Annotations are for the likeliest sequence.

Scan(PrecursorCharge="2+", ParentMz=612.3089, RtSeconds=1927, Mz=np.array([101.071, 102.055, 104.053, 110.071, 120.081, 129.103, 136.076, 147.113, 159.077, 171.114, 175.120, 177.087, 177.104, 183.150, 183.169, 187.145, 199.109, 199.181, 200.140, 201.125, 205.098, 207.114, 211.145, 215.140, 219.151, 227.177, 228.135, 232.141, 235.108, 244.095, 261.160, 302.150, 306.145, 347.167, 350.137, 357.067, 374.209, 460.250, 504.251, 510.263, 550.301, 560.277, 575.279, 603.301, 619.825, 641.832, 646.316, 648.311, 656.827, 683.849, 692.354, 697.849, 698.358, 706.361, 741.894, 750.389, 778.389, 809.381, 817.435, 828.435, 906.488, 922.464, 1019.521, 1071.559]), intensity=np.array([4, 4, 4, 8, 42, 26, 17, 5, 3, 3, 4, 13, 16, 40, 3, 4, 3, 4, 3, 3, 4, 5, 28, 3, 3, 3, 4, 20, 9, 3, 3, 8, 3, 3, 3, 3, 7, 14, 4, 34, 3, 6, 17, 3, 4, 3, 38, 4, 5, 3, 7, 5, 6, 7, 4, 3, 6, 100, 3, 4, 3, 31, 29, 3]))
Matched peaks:
809.381  y7
120.081  immonium F
183.150  PL-CO internal
646.316  y6
510.263  y9++
922.464  y8
1019.521  y9
211.145  PL internal
232.141  y2
136.076  immonium Y
575.279  y5
177.104  a2
460.250  y4
235.108  YA internal
302.150  b3
374.209  PLY internal
207.114  YA-CO internal
205.098  b2
175.120  y1
603.301  prec-H2O++
350.137  YAD internal
347.167  y3
Leading candidate: GFPLYADIDGR
Conf.: 99%
PTMs: none; Formula: C56H82N14O17; Calculated monoisotopic mass: 1222.5982 Da; Explained intensity: 71%; Cleavages seen: 9 of 10; Species: Methanococcus maripaludis; Order not shown by the fragments: G1-F2

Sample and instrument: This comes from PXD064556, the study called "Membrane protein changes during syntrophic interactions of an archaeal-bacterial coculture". The study covers Nitratidesulfovibrio vulgaris str. Hildenborough and Methanococcus maripaludis S2. The sample: treatment: monoculture; material: whole cells; medium: CCMA medium, anaerobic, 37 °C; time: stationary phase. Protein digestion was performed with trypsin. Recorded with HCD fragmentation (instrument: Orbitrap Exploris 480).